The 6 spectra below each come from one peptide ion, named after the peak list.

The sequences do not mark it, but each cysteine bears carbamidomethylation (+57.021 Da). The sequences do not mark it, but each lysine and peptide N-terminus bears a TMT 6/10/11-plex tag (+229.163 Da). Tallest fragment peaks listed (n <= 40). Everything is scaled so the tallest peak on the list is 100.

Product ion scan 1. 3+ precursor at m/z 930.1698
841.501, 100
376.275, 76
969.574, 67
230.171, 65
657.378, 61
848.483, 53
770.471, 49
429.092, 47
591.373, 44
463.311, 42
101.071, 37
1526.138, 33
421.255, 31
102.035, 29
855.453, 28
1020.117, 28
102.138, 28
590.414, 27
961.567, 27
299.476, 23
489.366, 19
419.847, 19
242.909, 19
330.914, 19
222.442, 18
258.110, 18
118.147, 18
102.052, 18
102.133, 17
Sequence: EALNLAQMQEQTLQLEQQSK (90%)
Modifications: only the fixed ones | Share of listed intensity explained: 54% | Stretches of unproven order: E1-N4, M8-Q14, E16-Q17
Peak identities: {"imm(Q)": 101.071, "int(QE)": 258.110, "y1": 376.275, "y2": 463.311, "y3": 591.373, "b4": 657.378, "b5": 770.471, "b6": 841.501, "y5": 848.483, "y6": 961.567, "b7": 969.574}

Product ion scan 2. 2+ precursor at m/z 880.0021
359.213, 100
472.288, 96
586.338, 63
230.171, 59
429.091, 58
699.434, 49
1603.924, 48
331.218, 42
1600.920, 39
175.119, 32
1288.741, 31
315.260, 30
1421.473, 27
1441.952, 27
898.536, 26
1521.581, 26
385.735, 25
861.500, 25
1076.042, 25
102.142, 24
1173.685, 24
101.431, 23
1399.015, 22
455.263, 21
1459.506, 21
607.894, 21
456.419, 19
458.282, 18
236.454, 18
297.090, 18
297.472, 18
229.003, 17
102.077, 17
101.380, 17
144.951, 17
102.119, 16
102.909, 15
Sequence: EVQLAQIFEPLSR (99%)
Modifications: only the fixed ones | Share of listed intensity explained: 43% | Stretches of unproven order: A5-Q6, I7-E9, P10-S12
Peak identities: {"y1": 175.119, "cleaved tag": 230.171, "a1": 331.218, "b1": 359.213, "y4-NH3": 455.263, "b2": 458.282, "y4": 472.288, "b3": 586.338, "b4": 699.434, "b6": 898.536}

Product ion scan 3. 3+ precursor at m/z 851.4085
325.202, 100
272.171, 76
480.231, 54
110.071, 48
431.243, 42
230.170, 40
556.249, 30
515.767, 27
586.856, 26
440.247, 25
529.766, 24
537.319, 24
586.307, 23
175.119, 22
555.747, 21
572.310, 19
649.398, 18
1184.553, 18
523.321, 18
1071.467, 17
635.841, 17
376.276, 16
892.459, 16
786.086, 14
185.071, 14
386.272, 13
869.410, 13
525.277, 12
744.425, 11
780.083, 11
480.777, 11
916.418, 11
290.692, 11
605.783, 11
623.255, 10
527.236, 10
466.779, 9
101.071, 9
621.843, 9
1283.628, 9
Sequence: RPPS(ph)PDVIVLSDSEQPSS(ph)PR (90%) / RPPS(ph)PDVIVLSDSEQPS(ph)SPR (5%)
The doubt is over which residue is modified.
Modifications: phosphorylation on S4 and phosphorylation on S18 | Share of listed intensity explained: 66% | Stretches of unproven order: S4-D6, L10-Q15, P16-S18
Peak identities (top candidate): {"imm(Q)": 101.071, "y1": 175.119, "cleaved tag": 230.170, "y2": 272.171, "b3^2": 290.692, "b4-H3PO4^2": 325.202, "b1": 386.272, "b6-H3PO4^2": 431.243, "b6^2": 480.231, "b7-H3PO4^2": 480.777, "y5-H3PO4": 525.277, "b7^2": 529.766, "b8-H3PO4^2": 537.319, "b8^2": 586.307, "b9-H3PO4^2": 586.856, "y5": 623.255, "b9^2": 635.841, "b4-H3PO4": 649.398, "b12-H3PO4^2": 744.425, "y8-H3PO4": 869.410, "y10-H3PO4": 1071.467, "y11-H3PO4": 1184.553, "y12-H3PO4": 1283.628}

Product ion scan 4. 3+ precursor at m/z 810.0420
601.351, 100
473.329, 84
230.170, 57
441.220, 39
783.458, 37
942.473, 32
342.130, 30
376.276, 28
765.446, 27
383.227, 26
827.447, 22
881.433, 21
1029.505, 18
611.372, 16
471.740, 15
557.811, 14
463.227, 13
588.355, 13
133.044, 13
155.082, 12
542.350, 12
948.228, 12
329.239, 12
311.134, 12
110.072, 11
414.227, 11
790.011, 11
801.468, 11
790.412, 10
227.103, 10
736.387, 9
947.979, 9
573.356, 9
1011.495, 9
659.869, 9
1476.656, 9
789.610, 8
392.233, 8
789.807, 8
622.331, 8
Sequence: VTGNPEDSCASEAPGSS(ph)PK (95%)
Modifications: phosphorylation on S17 | Share of listed intensity explained: 69% | Stretches of unproven order: T2-N4, P5-E6, C9-E12, P14-S17
Peak identities: {"imm(C(cam))": 133.044, "int(PG)": 155.082, "int(PE)": 227.103, "cleaved tag": 230.170, "b1": 329.239, "int(PED)": 342.130, "y1": 376.276, "y6-H3PO4^2": 392.233, "y6^2": 441.220, "y2": 473.329, "y3-H3PO4": 542.350, "a4": 573.356, "b4": 601.351, "y6-H3PO4": 783.458, "b6": 827.447, "y6": 881.433, "b7": 942.473, "b8-H2O": 1011.495, "b8": 1029.505, "b12": 1476.656}

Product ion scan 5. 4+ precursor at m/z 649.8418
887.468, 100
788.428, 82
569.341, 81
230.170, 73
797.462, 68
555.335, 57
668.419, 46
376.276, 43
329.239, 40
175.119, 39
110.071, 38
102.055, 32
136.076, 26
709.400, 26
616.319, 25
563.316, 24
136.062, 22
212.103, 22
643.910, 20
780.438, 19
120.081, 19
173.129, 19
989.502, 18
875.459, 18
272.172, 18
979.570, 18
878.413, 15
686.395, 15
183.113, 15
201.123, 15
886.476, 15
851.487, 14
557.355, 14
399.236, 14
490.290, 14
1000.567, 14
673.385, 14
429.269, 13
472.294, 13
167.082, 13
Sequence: VPEIEVTVEGPNNNSPQTSTVR (90%)
Modifications: only the fixed ones | Share of listed intensity explained: 43% | Stretches of unproven order: P2-E3, V6-N13, P16-Q17, T18-V21
Peak identities: {"imm(E)": 102.055, "y1": 175.119, "cleaved tag": 230.170, "b1": 329.239, "b3": 555.335, "y5": 563.316, "b4": 668.419, "y7": 788.428, "b5": 797.462, "y8": 875.459, "b7-H2O": 979.570, "y9": 989.502}

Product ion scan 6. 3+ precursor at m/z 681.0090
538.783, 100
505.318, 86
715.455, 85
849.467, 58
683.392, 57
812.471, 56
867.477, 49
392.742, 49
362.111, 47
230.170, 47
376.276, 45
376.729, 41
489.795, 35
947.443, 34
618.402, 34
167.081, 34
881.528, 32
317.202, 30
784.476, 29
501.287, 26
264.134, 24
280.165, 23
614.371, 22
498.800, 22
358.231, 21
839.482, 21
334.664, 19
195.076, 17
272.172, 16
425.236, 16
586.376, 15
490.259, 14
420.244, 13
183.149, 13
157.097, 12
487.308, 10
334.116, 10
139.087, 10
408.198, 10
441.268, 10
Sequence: SPSLS(ph)PSPPS(ph)PIEK (98%)
Modifications: phosphorylation on S5 and phosphorylation on S10 | Share of listed intensity explained: 68% | Stretches of unproven order: P2-S3, S5-S7, P9-S10
Peak identities: {"cleaved tag": 230.170, "b1": 317.202, "y4^2": 358.231, "int(PPS(ph))": 362.111, "y1": 376.276, "y5-H3PO4^2": 392.742, "y6-H3PO4^2": 441.268, "y2-H2O": 487.308, "y7-H3PO4^2": 489.795, "y6^2": 490.259, "b3": 501.287, "y2": 505.318, "y7^2": 538.783, "a4": 586.376, "b4": 614.371, "y3": 618.402, "b5-H3PO4": 683.392, "y4": 715.455, "y5-H3PO4": 784.476, "b7-H3PO4": 867.477, "y6-H3PO4": 881.528, "b7-H2O": 947.443}

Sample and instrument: Organism of origin: Rattus norvegicus. The digest was prepared with trypsin. Data were collected on LTQ Orbitrap Elite.